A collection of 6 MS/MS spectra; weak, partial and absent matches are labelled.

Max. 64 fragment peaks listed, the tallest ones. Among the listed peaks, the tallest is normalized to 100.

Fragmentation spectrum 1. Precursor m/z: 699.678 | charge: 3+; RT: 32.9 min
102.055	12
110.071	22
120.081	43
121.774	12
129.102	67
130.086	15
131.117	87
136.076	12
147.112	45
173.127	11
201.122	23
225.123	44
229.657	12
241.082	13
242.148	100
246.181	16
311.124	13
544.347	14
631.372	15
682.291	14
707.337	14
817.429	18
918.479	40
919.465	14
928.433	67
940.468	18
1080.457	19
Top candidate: LQEEIANMEVTGESGAGLVK and a sodium ion in place of a proton (+21.982 Da), position not fixed by the fragments (weak, 40%) or other (weak, 60%)
Matched peaks: 242.148: b2, 928.433: y18++, 129.102: y1-H2O, 147.112: y1, 225.123: b2-NH3, 918.479: y10, 201.122: internal VT, 1080.457: b9, 817.429: y9, 246.181: y2, 130.086: y1-NH3, 631.372: y7, 707.337: y14++, 544.347: y6, 102.055: Imm-E, 173.127: internal VT-CO

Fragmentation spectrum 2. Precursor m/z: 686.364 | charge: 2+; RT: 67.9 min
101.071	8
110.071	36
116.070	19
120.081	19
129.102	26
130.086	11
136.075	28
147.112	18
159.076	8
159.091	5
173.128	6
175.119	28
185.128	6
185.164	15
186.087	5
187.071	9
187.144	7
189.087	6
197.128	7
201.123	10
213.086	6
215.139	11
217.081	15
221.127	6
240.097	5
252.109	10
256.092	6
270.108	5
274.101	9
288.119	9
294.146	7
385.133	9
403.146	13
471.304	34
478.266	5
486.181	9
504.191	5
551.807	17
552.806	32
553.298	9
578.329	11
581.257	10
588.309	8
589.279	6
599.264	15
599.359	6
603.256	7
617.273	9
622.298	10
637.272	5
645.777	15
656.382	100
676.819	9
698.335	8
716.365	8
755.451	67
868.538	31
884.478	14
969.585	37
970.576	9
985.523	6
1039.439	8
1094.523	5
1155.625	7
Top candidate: TDGETLVGQPAKR (very strong, 99%)
Mods: none | Order not fixed by the main ion series: T1-D2, P10-K12
Matched peaks: 656.382: y6, 755.451: y7, 969.585: y9, 471.304: y4, 868.538: y8, 175.119: y1, 217.081: b2, 599.264: b6-H2O, 403.146: b4, 578.329: y11++, 215.139: internal TL, 617.273: b6, 385.133: b4-H2O, 274.101: b3, 187.071: internal GE, 288.119: internal GET, 486.181: b5-H2O, 101.071: Imm-Q, 698.335: b7-H2O, 159.076: internal GE-CO, 187.144: internal TL-CO, 197.128: internal TL-H2O, 189.087: a2, 256.092: b3-H2O, 599.359: y5, 589.279: a6, 270.108: internal GET-H2O, 186.087: internal GQ, 504.191: b5

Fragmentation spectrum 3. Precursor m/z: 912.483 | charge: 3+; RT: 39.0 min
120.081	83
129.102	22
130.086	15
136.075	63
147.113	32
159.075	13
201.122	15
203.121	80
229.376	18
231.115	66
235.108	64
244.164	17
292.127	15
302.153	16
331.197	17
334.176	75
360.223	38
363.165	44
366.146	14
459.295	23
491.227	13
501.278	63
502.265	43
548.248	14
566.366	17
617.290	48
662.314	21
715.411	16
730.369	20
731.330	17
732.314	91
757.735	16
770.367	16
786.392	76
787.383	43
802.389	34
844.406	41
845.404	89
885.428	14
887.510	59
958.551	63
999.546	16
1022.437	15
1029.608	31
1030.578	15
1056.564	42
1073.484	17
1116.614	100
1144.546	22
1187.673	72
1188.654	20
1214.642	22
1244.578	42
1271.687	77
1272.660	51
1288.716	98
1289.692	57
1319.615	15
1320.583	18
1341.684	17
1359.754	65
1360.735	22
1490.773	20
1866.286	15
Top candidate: SGFAIDAIGASASTLVGGTGGNLNAAVNVK at M+3 (strong, 90%)
Mods: none | Order not fixed by the main ion series: S1-F3, I5-A7, I8-V16, G18-T19, G21-L23, N24-A26, N28-V29
Matched peaks: 120.081: Imm-F, 1271.687: y14, 363.165: b4, 1056.564: y11, 360.223: y3, 147.113: y1, 459.295: y4, 129.102: y1-H2O, 1214.642: y13, 662.314: b7, 715.411: y7, 999.546: y10, 130.086: y1-NH3, 292.127: b3

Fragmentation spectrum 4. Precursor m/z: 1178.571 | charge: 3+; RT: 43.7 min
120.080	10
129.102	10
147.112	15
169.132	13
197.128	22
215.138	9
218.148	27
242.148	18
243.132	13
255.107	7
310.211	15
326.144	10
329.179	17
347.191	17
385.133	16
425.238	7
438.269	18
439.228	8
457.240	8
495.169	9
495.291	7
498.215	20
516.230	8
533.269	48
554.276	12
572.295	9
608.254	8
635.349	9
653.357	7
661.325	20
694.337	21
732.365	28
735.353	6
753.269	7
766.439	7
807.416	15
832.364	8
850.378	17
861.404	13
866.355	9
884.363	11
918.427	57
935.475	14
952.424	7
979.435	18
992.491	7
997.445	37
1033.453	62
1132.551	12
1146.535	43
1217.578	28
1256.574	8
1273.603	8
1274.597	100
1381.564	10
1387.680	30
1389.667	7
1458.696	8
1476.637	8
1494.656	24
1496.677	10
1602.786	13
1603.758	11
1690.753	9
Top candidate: ELLSEYDFPGDDLPVIQGSALGALN[+0.9840]GEAQWEAK (very strong, 99%)
Mods: deamidation on N25 | Order not fixed by the main ion series: E1-L2, L3-E5, P9-D12, P14-Q17, G18-A20
Matched peaks: 1274.597: y12, 1033.453: y9, 918.427: y8, 533.269: y4, 1146.535: y10, 997.445: b8, 1387.680: y13, 1217.578: y11, 732.365: y6, 218.148: y2, 1494.656: b13, 197.128: internal PV, 694.337: y13++, 498.215: internal PGDDL, 661.325: y5, 438.269: internal PVIQ, 979.435: b8-H2O, 242.148: internal IQ, 850.378: b7, 329.179: y3-H2O, 347.191: y3, 385.133: internal PGDD, 310.211: internal LPV, 147.112: y1, 169.132: internal PV-CO, 243.132: b2, 861.404: y7, 1602.786: y16, 554.276: b5-H2O, 120.080: Imm-F, 129.102: y1-H2O, 1381.564: b12, 572.295: b5, 215.138: a2, 495.169: internal SEYD, 1476.637: b13-H2O, 832.364: b7-H2O, 1256.574: y12-H2O, 425.238: b4-H2O, 495.291: internal PVIQG, 735.353: b6

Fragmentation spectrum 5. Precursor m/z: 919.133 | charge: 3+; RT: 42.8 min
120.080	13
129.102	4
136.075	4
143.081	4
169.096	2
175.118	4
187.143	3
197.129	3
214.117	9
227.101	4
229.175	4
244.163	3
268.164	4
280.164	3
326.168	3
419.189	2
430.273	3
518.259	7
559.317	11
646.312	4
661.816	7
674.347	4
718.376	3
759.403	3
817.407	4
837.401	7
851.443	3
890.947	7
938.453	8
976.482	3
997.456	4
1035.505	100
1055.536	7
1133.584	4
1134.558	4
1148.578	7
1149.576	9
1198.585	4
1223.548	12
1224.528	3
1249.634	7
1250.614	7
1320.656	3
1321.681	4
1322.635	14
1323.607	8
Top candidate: AAAFEGVLTDPEVLATLPTYDEAIAR and a sodium ion in place of a proton (+21.982 Da), position not fixed by the fragments (strong, 90%)
Matched peaks: 1035.505: y9, 1322.635: b13, 120.080: Imm-F, 1223.548: b12, 559.317: y5, 214.117: b3, 1149.576: y10 iso1, 938.453: y8, 518.259: y9++, 1148.578: y10, 837.401: y7, 1249.634: y11, 1055.536: y19++, 890.947: y16++, 143.081: b2, 175.118: y1, 646.312: b7, 674.347: y6, 136.075: Imm-Y, 1133.584: y21++, 1320.656: y12, 430.273: y4, 280.164: y5++, 759.403: b8, 419.189: internal AAFE

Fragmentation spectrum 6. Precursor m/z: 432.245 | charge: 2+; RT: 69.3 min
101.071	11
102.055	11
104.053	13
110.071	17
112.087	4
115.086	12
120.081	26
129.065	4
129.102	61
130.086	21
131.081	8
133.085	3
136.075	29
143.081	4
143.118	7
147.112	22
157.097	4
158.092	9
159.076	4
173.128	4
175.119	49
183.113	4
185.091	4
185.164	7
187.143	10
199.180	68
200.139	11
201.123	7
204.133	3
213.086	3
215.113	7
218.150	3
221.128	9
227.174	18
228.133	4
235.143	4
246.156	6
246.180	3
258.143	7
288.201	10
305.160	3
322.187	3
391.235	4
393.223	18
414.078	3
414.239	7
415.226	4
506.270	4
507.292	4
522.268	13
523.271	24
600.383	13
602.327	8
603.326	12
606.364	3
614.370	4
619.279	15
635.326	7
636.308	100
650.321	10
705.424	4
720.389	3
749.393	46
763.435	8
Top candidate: ILNEAFR at M+1 (very strong, 99%)
Mods: none | Order not fixed by the main ion series: none
Matched peaks: 636.308: y5, 199.180: a2, 175.119: y1, 749.393: y6, 120.081: Imm-F, 523.271: y4 iso1, 227.174: b2, 393.223: y3, 619.279: y5-NH3, 522.268: y4, 102.055: Imm-E, 200.139: internal LN-CO, 158.092: y1-NH3, 228.133: internal LN, 112.087: Imm-R-NH3, 305.160: y2-NH3, 322.187: y2

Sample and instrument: The sample under study is from Vibrio cholerae O1 biovar El Tor str. N16961. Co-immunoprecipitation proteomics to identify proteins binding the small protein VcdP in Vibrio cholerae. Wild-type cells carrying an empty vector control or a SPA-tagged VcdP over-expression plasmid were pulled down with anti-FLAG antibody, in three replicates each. Recorded for this sample: material: cell lysate immunoprecipitate; genotype: wild type with empty vector control; treatment: anti-FLAG pull-down; medium: LB; time: mid-log phase. Peptides were produced with trypsin as the protease. Instrument and fragmentation method: Q Exactive Plus, HCD.